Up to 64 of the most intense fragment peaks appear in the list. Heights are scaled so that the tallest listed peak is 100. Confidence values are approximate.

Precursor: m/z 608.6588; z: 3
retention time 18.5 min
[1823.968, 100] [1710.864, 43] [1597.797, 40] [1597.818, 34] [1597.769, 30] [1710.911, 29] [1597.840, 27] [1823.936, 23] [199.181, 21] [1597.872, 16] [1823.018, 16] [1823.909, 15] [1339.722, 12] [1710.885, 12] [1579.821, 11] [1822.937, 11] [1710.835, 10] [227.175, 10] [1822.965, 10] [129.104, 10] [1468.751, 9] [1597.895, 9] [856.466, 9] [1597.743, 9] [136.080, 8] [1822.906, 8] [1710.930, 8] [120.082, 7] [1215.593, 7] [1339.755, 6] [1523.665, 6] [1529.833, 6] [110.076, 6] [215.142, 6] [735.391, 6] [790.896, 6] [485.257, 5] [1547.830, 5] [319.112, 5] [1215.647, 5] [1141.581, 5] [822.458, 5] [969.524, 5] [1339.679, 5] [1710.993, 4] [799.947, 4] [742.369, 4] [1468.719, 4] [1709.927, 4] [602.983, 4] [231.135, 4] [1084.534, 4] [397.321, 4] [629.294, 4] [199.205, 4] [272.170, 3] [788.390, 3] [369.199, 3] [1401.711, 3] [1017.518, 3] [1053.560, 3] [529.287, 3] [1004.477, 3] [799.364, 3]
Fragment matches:
- 120.082: imm(F)
- 199.181: a2
- 227.175: b2
- 485.257: b4
- 602.983: precursor-NH3^3
- 790.896: y12-NH3^2
- 822.458: y6
- 969.524: y7
- 1084.534: y8
- 1339.722: y10
- 1468.751: y11
- 1597.797: y12
- 1710.885: y13
- 1823.968: precursor
Sequence: ILEEVRDFQLRDKY (0.99)
Molecular formula: C82H130N22O25; Backbone bonds with an ion: 7 of 13; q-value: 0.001; Protein: Sortilin-related receptor (SORL1, Q92673); Neutral mass: 1822.955 Da

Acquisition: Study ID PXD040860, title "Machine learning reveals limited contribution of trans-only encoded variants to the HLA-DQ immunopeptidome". Source organism: Homo sapiens. Sample conditions: run type: fraction series; strain: IHW09072; material: HLA-homozygous B lymphoblastoid cells; medium: RPMI with 15% fetal bovine serum and sodium pyruvate; extract: HLA-DQ-bound peptides (SPVL3 antibody affinity eluate); fraction: RP-HPLC fraction 22. Measurement was carried out with no protease digestion. Acquisition was done on TripleTOF 5600.